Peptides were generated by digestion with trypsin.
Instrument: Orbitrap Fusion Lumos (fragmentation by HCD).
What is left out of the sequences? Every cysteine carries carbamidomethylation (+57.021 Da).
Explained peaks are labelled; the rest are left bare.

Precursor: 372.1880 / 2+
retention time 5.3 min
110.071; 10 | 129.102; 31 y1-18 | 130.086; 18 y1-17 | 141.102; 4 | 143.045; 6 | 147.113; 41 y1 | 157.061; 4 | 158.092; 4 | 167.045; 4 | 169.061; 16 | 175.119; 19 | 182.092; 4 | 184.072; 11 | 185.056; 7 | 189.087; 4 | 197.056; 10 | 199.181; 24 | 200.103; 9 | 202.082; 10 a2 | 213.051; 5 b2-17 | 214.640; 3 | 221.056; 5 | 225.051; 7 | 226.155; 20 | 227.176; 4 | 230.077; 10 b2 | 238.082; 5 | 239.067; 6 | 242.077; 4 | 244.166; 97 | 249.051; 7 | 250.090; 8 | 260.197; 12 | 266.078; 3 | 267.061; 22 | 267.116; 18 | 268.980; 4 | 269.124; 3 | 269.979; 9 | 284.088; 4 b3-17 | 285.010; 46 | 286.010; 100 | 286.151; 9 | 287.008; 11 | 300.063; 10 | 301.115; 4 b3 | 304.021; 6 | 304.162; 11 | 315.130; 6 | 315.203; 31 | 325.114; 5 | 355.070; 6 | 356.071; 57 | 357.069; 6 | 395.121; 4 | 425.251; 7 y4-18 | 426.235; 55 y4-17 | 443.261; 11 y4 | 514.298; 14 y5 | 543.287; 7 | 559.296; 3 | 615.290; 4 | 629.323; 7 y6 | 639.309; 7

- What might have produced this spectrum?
  NDAPQAK 90%; else NDAQPAK 5%
The order of two neighbouring residues is in doubt.

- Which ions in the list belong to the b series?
  b2 and b3.

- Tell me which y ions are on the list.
  y1, y4, y5 and y6.